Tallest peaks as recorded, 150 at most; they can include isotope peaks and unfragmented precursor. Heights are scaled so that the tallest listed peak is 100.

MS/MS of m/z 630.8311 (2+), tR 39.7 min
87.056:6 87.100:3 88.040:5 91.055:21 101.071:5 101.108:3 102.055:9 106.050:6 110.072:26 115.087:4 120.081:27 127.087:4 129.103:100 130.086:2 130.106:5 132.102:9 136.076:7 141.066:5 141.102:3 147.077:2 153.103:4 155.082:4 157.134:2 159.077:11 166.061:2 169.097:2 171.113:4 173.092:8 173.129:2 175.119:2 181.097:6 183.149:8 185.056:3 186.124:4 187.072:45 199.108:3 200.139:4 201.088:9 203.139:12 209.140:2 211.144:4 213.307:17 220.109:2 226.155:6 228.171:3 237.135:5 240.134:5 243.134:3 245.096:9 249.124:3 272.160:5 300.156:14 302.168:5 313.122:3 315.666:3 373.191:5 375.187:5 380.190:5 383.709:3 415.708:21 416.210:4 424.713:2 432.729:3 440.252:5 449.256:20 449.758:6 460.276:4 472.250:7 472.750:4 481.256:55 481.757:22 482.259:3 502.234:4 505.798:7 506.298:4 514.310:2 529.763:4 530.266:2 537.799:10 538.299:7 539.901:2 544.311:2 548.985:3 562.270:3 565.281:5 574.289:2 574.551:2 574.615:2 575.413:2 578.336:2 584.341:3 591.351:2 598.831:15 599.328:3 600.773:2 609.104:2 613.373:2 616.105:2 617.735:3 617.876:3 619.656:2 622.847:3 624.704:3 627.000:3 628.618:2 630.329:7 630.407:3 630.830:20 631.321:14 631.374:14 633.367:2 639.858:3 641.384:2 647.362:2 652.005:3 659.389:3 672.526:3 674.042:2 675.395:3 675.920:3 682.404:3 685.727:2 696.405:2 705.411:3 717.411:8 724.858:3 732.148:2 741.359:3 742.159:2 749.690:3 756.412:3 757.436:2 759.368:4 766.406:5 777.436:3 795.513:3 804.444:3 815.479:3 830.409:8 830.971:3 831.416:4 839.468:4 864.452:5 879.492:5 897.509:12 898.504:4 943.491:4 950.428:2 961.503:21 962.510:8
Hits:
  GELPM(ox)KEKEAL	99%
Modifications: oxidation on M5 | Theoretical neutral mass: 1259.6431 Da | Error: +3.6 ppm | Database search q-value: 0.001 | Protein's organism: Homo sapiens | Neutral mass: 1259.648 Da | Order not fixed by the main ion series: G1-E2, K6-E7, K8-E9
Peak identities: y1 at 132.102, y2 at 203.139, y4 at 460.276, y6 at 717.411, y7 at 864.452, y7++ at 432.729, y8 at 961.503, y8++ at 481.256, y9++ at 537.799, b2 at 187.072, b3 at 300.156, b9++ at 529.763, b10++ at 565.281, y8-CH4SO at 897.509, y8-H2O at 943.491, y8-CH4SO++ at 449.256, y8-H2O++ at 472.250, y9-CH4SO++ at 505.798, a2 at 159.077, a3 at 272.160, prec-CH4SO++ at 598.831, prec++ at 630.830, PM(ox)K internal at 373.191, PM(ox)KE internal at 502.234, PM(ox)KEK internal at 630.329, PM(ox)KEKE internal at 759.368, imm K at 101.108, imm E at 102.055, y8-CH4SO++ 13C at 449.758, y8-H2O++ 13C at 472.750, y8++ 13C at 481.757, y8++ 13C2 at 482.259, y9-CH4SO++ 13C at 506.298, b9++ 13C at 530.266, y9++ 13C at 538.299, prec-CH4SO++ 13C at 599.328, y8 13C at 962.510

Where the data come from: The sample is from Homo sapiens. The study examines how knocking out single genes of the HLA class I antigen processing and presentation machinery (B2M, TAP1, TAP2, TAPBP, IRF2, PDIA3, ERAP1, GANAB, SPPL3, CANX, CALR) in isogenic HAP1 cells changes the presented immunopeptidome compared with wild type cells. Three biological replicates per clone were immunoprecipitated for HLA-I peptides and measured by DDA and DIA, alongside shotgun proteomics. The sample: strain: HAP1; material: cultured cells; extract: HLA class I immunopeptides (W6/32 immunoprecipitation). A protease was not used on the sample before the peptides were measured. MS2 spectra: HCD, acquired on Q Exactive HF.